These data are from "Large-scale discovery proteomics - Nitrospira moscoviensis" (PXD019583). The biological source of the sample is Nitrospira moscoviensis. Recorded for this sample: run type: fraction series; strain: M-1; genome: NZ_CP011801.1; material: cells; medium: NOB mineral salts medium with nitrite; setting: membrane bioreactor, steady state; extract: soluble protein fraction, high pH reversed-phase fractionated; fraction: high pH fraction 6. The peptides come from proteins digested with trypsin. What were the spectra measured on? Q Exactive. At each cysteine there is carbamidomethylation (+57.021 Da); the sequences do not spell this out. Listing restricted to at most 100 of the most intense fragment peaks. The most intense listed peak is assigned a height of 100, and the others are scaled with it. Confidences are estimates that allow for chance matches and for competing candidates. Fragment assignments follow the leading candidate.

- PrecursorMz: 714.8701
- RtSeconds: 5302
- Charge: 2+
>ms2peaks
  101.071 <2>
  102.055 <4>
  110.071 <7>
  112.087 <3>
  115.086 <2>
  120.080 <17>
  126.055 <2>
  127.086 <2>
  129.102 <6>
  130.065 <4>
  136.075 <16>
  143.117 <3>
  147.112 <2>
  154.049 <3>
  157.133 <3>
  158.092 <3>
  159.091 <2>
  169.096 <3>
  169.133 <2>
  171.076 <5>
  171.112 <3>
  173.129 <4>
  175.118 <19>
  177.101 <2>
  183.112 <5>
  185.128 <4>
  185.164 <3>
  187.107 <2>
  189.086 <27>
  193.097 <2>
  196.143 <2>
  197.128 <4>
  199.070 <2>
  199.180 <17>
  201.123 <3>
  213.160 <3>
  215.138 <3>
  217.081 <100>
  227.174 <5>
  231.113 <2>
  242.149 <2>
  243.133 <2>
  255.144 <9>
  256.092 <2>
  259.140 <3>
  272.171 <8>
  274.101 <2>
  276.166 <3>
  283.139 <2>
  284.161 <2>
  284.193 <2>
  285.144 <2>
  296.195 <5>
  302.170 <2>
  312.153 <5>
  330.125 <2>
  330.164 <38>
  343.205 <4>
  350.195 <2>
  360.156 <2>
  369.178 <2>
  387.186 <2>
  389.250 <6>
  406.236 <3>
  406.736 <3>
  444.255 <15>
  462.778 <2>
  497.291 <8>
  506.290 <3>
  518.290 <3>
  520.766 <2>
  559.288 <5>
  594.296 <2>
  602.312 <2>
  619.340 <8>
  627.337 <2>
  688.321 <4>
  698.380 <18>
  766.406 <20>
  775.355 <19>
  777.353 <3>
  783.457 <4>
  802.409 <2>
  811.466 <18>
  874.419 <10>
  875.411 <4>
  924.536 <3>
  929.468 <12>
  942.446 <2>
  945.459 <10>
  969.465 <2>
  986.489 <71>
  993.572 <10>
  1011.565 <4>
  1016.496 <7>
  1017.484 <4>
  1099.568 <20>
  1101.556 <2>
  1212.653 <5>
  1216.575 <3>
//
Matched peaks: y1 +R (175.118), y2 +T (276.166), y3 +L (389.250), y4 +E (518.290), y5 +T (619.340), y6 +F (766.406), y7 +Y (929.468), y8 +G (986.489), y9 +I (1099.568), y10 +L (1212.653), b2 +SE (217.081), b3 +L (330.164), y1-NH3 (158.092), y2-NH3 (259.140), y5-NH3 (602.312), y8-NH3 (969.465), b2-H2O (199.070), b3-H2O (312.153), a2 (189.086), a3 (302.170), IG-CO internal (143.117), IG internal (171.112), LT-H2O internal (197.128), LI-CO internal (199.180), LT internal (215.138), LI internal (227.174), EL internal (243.133), LIG internal (284.193), immonium E (102.055), immonium R-NH3 (112.087), immonium F (120.080), immonium Y (136.075)
Best match: SELIGYFTELTR
Chance of being right: 99%
Modified residues: none; Precursor error: -2.8 ppm; Matched intensity: 59%; Backbone bonds with an ion: 10 of 11; Protein: Alpha-1,4-glucan:maltose-1-phosphate maltosyltransferase (glgE, A0A0K2GI06); Residues: 441-452; Observed mass: 1427.726 Da
Probably mixed in: ERVELAIISLAAVSEDTAPR [z=3] - y2 (272.171), y3 (343.205), y4 (444.255), y6 (688.321), b6 (698.380), y7 (775.355), b7 (811.466), y8 (874.419), y9 (945.459), y10 (1016.496)